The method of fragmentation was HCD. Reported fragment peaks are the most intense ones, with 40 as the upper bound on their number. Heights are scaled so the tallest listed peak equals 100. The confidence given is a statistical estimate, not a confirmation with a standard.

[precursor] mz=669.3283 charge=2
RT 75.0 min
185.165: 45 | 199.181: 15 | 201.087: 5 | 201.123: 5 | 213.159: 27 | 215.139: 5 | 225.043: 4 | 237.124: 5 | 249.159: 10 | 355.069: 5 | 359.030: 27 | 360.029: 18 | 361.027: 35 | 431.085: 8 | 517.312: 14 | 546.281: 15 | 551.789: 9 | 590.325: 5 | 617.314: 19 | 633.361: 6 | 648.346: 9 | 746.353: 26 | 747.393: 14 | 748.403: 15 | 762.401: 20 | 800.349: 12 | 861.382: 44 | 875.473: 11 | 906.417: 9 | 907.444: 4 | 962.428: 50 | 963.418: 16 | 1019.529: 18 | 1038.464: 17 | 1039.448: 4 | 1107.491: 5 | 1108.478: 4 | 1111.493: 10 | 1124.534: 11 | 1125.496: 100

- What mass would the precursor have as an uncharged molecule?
  1336.642 Da, where the mass equals 2 times (m/z − 1.00728).

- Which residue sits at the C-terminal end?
  Arginine, R.

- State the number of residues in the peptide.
  The peptide is 11 residues long.

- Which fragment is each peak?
  546.281 → y4
617.314 → y5
746.353 → y6
861.382 → y7
962.428 → y8
1125.496 → y9
213.159 → b2
1107.491 → y9-H2O
1108.478 → y9-NH3
185.165 → a2
201.087 → internal Q(deam)A

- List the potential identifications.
  VIYTDQ(deam)AGQWR
Confidence: firm

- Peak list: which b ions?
  b2.

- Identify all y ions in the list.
  y4, y5, y6, y7, y8 and y9.

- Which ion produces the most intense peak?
  m/z 1125.496 is identified as y9, representing the last 9 residues (YTDQAGQWR), charge 1+.